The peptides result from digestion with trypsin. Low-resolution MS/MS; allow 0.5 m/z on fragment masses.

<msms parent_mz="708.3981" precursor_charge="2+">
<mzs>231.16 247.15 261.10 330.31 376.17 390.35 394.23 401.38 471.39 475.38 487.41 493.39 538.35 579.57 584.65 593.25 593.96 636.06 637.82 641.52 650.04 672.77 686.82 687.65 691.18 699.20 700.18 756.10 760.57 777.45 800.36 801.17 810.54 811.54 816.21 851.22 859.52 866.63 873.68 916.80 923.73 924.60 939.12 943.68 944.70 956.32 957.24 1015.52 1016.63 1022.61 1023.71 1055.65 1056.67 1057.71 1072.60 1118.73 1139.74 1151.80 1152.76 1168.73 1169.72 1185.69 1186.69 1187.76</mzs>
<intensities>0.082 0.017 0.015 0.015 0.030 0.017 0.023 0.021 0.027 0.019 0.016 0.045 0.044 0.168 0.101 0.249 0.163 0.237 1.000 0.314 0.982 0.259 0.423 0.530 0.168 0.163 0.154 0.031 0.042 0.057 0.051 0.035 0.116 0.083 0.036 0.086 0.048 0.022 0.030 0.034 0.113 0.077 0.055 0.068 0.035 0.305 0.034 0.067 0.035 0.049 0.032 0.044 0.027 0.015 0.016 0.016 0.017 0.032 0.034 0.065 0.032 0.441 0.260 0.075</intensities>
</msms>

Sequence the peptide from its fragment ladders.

The 2+ precursor at m/z 708.3981 corresponds to a neutral mass of 1414.782 Da.

The y series goes from the C-terminus, and its starting value is water plus a proton (19.018):
y2 231.16: +212.14 = a mass that would fit D + P, or L/I + V
y4 401.38: +170.22 = a mass that would fit A + V, or G + L/I
y5 538.35: +136.97 = H
y ion 810.54: +272.19 = an unresolved gap
y ion 923.73: +113.19 = L/I
y ion 1022.61: +98.88 = V
y ion 1151.80: +129.19 = E
From the end of the y ladder to the whole peptide (MH+): 263.99 = a mass that would fit T + Y

b ladder, starting at 1.007 for a proton, read from the N-terminus:
b ion 394.23: +393.22 = an unresolved gap
b ion 493.39: +99.16 = V
b ion 777.45: +284.06 = a mass that would fit F + H, or H + M(+15.99), or K/Q + R
b ion 1015.52: +238.07 = a mass that would fit H + T
b ion 1072.60: +57.08 = G
b ion 1185.69: +113.09 = L/I
Going from the last b ion to the whole peptide (MH+ minus water): 212.09 = a mass that would fit D + P, or L/I + V

Across the two ladders, b 777.45 to the complement of y 810.54: 171.19 = a mass that would fit G + N
Across the two ladders, b 777.45 to the complement of y 538.35: 101.00 = T

Reading, N- to C-terminus: (263.99 Da)EVL(171.19 Da)THGL(212.14 Da) (unresolved stretches are given as masses). I and L are not distinguished.

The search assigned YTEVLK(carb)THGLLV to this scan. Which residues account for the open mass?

- YT: calculated 264.111, observed 263.99
- K(carb): calculated 171.101, observed 171.19
- LV: calculated 212.152, observed 212.14
Total: 1414.782 Da calculated, 1414.782 Da from the precursor.

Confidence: probable
Assigned peaks: b11^2 = 650.04; b10 = 1185.69; b10 isotope = 1186.69; precursor-18^2 = 699.20; y7 = 810.54; y8 = 923.73; y2 = 231.16; y8 isotope = 924.60; b8 = 1015.52; b10-17 = 1168.73; b6 = 777.45; y9 = 1022.61; b4 = 493.39; y5 = 538.35; b9-17 = 1055.65; b6-17 = 760.57; b8 isotope = 1016.63; b10-17 isotope = 1169.72; y9 isotope = 1023.71; y10 = 1151.80; b3-18 = 376.17; b9-17 isotope = 1056.67; b3 = 394.23; y4 = 401.38; b2-18 = 247.15; b9 = 1072.60